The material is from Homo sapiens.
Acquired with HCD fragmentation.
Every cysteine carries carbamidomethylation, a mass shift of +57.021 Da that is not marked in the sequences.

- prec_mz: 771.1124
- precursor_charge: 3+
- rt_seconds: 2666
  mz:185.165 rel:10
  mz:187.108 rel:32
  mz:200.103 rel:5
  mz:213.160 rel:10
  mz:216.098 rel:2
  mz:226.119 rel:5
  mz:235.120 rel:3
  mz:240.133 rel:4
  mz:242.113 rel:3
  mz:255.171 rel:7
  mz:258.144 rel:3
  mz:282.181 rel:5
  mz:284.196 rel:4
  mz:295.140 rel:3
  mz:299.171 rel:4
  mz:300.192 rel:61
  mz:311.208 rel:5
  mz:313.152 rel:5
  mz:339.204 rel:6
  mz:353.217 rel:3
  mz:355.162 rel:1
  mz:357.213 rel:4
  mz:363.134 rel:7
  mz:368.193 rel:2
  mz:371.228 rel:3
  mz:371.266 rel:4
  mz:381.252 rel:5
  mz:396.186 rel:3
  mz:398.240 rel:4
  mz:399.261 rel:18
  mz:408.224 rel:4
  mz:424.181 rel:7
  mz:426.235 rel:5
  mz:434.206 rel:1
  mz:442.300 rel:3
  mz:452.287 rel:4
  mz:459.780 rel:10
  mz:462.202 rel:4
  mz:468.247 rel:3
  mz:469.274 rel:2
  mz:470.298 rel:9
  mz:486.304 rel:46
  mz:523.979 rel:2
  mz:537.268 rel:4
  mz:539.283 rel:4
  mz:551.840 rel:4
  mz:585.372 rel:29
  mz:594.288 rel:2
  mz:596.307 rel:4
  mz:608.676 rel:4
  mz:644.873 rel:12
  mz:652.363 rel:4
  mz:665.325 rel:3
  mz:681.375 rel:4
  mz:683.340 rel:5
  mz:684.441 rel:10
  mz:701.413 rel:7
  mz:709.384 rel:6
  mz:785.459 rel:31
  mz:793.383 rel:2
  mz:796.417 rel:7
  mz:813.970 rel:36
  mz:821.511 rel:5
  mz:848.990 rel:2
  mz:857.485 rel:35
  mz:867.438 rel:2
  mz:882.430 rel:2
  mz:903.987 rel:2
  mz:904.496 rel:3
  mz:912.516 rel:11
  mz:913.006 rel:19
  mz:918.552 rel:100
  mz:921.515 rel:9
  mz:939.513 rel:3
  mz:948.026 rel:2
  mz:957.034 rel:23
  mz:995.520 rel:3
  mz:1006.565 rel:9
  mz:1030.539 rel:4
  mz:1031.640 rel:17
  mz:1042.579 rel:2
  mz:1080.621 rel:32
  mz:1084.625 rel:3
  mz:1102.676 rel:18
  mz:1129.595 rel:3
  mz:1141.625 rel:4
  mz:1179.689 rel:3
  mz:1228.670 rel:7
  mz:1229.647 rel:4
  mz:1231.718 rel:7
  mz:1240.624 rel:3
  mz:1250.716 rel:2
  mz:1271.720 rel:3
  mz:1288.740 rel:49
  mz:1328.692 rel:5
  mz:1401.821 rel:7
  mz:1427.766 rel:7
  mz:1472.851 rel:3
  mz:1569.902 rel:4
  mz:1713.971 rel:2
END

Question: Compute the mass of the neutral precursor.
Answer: The value is 2310.315 Da, the product of (m/z − 1.00728) and 3.

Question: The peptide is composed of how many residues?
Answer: 23 residues in total.

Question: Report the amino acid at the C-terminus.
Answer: R, that is, arginine.

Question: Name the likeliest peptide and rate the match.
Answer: SVIVAQSGPALGEALPHVVPTLR
Chance of being right: 0.99

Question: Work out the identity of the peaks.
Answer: {"y4": 486.304, "y5": 585.372, "y6": 684.441, "y8": 918.552, "y8++": 459.780, "y9": 1031.640, "y10": 1102.676, "y10++": 551.840, "y11": 1231.718, "y12": 1288.740, "y12++": 644.873, "y13": 1401.821, "y13++": 701.413, "y14": 1472.851, "y15": 1569.902, "y15++": 785.459, "y16++": 813.970, "y17": 1713.971, "y17++": 857.485, "y18++": 921.515, "y19++": 957.034, "y20++": 1006.565, "b2": 187.108, "b3": 300.192, "b4": 399.261, "b5": 470.298, "y4-NH3": 469.274, "y12-NH3": 1271.720, "y18-H2O++": 912.516, "y18-NH3++": 913.006, "y19-H2O++": 948.026, "b3-H2O": 282.181, "b4-H2O": 381.252, "b5-H2O": 452.287, "a4": 371.266, "a5": 442.300, "internal VI-CO": 185.165, "internal AQ": 200.103, "internal VI": 213.160, "internal QS": 216.098, "internal GPA": 226.119, "internal PH": 235.120, "internal SGP": 242.113, "internal IVA": 284.196, "internal VAQ": 299.171, "internal SGPA": 313.152, "internal GPAL": 339.204, "internal PALGE": 468.247, "internal PALGEA": 539.283}